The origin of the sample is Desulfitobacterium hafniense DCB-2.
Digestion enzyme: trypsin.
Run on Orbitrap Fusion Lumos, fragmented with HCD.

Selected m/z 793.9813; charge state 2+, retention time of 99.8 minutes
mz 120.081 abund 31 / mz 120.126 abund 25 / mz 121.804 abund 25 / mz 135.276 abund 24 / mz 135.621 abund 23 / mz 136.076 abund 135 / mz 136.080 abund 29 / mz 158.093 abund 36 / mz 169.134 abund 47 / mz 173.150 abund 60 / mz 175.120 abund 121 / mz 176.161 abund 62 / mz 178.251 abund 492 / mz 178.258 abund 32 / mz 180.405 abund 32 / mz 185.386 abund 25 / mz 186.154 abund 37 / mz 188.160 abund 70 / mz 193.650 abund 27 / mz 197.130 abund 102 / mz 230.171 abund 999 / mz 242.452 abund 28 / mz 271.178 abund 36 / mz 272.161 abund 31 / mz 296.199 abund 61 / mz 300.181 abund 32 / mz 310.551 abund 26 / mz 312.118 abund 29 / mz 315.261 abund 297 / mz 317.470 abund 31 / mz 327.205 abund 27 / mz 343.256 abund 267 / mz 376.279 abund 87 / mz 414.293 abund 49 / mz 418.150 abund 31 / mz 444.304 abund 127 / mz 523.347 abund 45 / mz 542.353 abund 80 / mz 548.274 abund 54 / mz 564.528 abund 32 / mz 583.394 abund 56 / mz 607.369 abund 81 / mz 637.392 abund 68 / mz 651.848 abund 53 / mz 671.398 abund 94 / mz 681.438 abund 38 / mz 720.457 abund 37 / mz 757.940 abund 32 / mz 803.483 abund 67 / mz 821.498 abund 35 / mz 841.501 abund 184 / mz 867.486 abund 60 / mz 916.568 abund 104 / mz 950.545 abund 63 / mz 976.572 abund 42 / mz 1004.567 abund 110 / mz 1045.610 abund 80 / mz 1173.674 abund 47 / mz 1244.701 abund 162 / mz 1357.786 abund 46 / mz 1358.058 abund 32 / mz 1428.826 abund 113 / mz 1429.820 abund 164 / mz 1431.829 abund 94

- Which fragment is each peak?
    136.076 Imm-Y
  158.093 y1-NH3
  175.120 y1
  230.171 cleaved tag
  271.178 y2-NH3
  296.199 PVV internal
  315.261 a1
  343.256 b1
  414.293 b2
  542.353 b3
  583.394 y5
  671.398 b4
  803.483 y7
  841.501 b6
  916.568 y8
  976.572 a7
  1004.567 b7
  1045.610 y9
  1173.674 y10
  1244.701 y11

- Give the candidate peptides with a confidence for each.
  [+229.1629]-IAQELGYPVVIR (confidence 99%)

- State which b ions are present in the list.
  b1, b2, b3, b4, b6 and b7.

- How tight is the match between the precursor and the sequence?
  Theory gives m/z 793.9770; the error is then +5.4 ppm.